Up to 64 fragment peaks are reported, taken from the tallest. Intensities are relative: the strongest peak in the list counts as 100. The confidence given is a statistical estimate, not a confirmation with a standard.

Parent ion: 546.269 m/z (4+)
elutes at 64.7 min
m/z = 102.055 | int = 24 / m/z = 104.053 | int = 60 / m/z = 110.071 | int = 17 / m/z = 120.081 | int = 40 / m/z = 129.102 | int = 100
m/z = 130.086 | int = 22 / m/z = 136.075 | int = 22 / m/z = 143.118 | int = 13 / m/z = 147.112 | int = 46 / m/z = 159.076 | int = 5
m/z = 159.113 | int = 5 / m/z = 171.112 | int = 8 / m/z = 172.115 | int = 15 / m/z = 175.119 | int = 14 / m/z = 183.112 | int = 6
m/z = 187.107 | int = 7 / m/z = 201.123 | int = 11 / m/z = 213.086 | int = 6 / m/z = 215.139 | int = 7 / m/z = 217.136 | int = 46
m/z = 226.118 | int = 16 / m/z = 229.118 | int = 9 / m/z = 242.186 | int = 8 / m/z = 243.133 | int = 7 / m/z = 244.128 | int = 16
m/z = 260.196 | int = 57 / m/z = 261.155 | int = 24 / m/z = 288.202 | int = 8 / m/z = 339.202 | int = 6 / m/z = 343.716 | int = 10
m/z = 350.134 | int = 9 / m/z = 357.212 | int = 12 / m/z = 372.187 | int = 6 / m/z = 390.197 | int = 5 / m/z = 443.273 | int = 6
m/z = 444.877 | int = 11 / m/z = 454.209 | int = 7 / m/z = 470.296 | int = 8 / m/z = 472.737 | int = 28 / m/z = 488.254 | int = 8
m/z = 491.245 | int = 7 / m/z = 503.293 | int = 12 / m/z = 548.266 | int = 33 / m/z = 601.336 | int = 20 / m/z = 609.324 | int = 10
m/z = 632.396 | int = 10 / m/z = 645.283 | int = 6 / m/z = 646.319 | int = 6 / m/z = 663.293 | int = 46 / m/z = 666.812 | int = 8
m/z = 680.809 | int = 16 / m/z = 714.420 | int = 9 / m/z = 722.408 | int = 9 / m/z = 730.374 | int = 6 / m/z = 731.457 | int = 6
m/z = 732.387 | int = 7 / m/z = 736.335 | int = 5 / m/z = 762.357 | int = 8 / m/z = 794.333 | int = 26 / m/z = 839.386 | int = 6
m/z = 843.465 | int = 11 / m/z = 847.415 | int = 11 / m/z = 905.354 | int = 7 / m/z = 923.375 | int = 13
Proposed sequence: MLKDKFNEC[Carbamidomethyl]GHVLYADIK selected as M+1, 0.50; alternatively MLKDKFN[Deamidated]EC[Carbamidomethyl]GHVLYADIK, 0.35
The extra dalton could be deamidation or an isotope peak.
Protein's organism: Homo sapiens
Precursor neutral mass: 2181.047 Da (M+1 peak)
Peak assignments for the leading candidate: 102.055 (E immonium), 104.053 (M immonium), 110.071 (H immonium), 120.081 (F immonium), 129.102 (y(1)-H2O+), 130.086 (y(1)-NH3+), 136.075 (Y immonium), 147.112 (y(1)+), 217.136 (a(2)+), 242.186 (y(2)-H2O+), 260.196 (y(2)+), 350.134 (internal YAD), 357.212 (y(3)-H2O+), 454.209 (b(11)+++), 488.254 (b(4)+), 609.324 (y(5)+), 646.319 (y(16)+++), 680.809 (b(11)++), 722.408 (y(6)+), 847.415 (y(14)++)

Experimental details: Taxonomy: Homo sapiens. The digest was prepared with trypsin. Fragmented using HCD.